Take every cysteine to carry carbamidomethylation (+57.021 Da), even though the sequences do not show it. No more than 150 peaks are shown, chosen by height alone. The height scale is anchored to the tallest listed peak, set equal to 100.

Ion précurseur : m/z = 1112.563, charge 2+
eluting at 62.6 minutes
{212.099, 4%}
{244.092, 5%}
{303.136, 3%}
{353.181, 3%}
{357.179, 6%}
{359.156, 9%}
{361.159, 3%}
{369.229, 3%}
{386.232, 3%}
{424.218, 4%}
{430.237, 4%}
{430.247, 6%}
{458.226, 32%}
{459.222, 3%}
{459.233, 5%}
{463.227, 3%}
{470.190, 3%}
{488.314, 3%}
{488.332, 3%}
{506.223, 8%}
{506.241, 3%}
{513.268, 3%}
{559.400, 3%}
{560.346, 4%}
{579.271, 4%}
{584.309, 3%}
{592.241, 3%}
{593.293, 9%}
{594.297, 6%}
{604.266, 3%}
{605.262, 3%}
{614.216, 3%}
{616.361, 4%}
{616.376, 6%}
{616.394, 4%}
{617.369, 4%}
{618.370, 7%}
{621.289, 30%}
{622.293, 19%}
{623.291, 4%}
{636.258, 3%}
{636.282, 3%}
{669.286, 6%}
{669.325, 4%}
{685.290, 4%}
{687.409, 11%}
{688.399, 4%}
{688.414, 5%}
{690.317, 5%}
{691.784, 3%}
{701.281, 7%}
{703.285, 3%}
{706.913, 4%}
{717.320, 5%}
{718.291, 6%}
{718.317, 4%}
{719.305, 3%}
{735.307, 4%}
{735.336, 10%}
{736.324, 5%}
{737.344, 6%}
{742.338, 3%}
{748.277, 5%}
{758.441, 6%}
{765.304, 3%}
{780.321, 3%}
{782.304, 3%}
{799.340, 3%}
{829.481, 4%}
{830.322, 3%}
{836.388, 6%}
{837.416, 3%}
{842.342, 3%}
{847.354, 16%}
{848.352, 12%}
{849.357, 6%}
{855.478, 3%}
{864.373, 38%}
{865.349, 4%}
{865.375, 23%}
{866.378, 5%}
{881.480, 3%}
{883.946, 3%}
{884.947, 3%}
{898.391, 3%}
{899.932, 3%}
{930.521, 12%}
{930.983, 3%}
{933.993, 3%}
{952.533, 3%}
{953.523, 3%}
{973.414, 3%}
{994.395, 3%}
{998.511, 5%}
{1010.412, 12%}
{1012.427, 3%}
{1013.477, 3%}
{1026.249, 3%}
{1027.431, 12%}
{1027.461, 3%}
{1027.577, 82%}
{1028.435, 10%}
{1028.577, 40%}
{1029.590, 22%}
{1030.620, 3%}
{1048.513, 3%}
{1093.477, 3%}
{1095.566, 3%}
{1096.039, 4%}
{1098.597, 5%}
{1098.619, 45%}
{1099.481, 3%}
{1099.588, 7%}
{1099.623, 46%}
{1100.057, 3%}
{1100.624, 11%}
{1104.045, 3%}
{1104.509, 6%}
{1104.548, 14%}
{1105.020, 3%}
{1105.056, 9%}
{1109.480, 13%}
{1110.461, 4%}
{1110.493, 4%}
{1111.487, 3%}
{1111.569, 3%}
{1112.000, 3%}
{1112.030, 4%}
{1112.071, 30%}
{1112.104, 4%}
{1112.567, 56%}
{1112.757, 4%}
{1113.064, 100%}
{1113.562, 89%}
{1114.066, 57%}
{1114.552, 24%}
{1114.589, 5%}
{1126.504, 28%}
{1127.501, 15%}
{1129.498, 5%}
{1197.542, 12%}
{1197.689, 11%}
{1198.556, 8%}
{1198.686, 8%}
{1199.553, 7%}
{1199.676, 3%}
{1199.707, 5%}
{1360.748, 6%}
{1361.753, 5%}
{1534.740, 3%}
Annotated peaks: 488.314 -> y4, 616.361 -> y6 +GA, 687.409 -> y7 +A, 758.441 -> y8 +A, 829.481 -> y9 +A, 930.521 -> y10 +T, 1027.577 -> y11 +P, 1098.619 -> y12 +A, 1197.689 -> y13 +V, 1360.748 -> y14 +Y, 883.946 -> y17 2+ +YNE, 359.156 -> b3 +TQE, 458.226 -> b4 +V, 621.289 -> b5 +Y, 735.336 -> b6 +N, 864.373 -> b7 +E, 1027.431 -> b8 +Y, 1126.504 -> b9 +V, 1197.542 -> b10 +A, 604.266 -> b5-NH3, 717.320 -> b6-H2O, 718.291 -> b6-NH3, 847.354 -> b7-NH3, 1010.412 -> b8-NH3, 1109.480 -> b9-NH3, 593.293 -> a5, 1112.567 -> p 2+, 244.092 -> NE internal, 357.179 -> QEV internal, 506.223 -> EVYN internal, 459.233 -> b4 13C, 594.297 -> a5 13C, 617.369 -> y6 13C, 622.293 -> b5 13C, 623.291 -> b5 13C2, 688.414 -> y7 13C, 718.317 -> b6-H2O 13C, 848.352 -> b7-NH3 13C, 849.357 -> b7-NH3 13C2, 865.375 -> b7 13C, 866.378 -> b7 13C2, 1028.435 -> b8 13C, 1028.577 -> y11 13C, 1099.623 -> y12 13C, 1100.624 -> y12 13C2, 1110.493 -> b9-NH3 13C, 1111.487 -> b9-NH3 13C2, 1113.064 -> p 2+ 13C, 1113.562 -> p 2+ 13C2, 1114.066 -> p 2+ 13C3, 1127.501 -> b9 13C, 1198.556 -> b10 13C, 1198.686 -> y13 13C, 1199.553 -> b10 13C2, 1361.753 -> y14 13C
Possible sequences:
* TQEVYNEYVAPTAAAGAEIVK (prob. 99%)
Modifications: none; Matched intensity: 70%; Backbone bonds with an ion: 14 of 20; Stretches of unproven order: T1-E3, G16-A17, E18-K21

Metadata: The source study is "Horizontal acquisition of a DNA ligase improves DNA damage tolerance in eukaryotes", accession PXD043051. Derived from Adineta vaga. Sample details: material: whole animal soluble protein extract. Peptides were produced with trypsin as the protease. The instrument was timsTOF Pro.